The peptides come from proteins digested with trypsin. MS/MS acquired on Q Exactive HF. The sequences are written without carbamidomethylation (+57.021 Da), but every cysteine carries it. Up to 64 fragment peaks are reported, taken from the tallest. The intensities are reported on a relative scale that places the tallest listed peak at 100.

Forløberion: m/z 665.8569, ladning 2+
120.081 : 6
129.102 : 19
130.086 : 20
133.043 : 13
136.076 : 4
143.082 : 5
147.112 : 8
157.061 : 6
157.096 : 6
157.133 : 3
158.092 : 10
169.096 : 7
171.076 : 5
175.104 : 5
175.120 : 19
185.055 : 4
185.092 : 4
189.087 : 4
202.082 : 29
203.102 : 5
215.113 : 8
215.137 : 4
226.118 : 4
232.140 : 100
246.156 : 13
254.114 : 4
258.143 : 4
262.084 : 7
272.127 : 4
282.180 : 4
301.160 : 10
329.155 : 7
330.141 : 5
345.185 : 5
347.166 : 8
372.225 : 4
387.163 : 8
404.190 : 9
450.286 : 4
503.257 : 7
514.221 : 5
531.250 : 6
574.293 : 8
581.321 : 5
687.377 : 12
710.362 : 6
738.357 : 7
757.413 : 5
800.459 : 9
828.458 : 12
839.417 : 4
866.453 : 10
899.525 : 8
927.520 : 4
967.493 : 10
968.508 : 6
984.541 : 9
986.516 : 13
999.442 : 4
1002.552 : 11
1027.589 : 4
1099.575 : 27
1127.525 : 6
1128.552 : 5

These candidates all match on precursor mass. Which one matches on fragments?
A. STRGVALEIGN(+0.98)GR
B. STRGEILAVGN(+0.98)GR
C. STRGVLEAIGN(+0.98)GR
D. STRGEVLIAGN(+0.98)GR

Chosen: B (STRGEILAVGN(+0.98)GR). A count of matched b and y ions gives 10 for A, 17 for B, 10 for C and 12 for D.

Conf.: confident
What each peak is:
129.102: VG-CO internal
157.096: VG internal
158.092: y1-NH3
171.076: b2-H2O
175.120: y1
189.087: b2
215.113: y2-NH3
232.140: y2
329.155: y3-H2O
330.141: y3-NH3
345.185: b3
347.166: y3
387.163: y4-NH3
404.190: y4
503.257: y5
514.221: b5-NH3
531.250: b5
574.293: y6
687.377: y7
757.413: b7
800.459: y8
828.458: b8
899.525: a9
927.520: b9
968.508: y10-H2O
984.541: b10
986.516: y10
1099.575: b11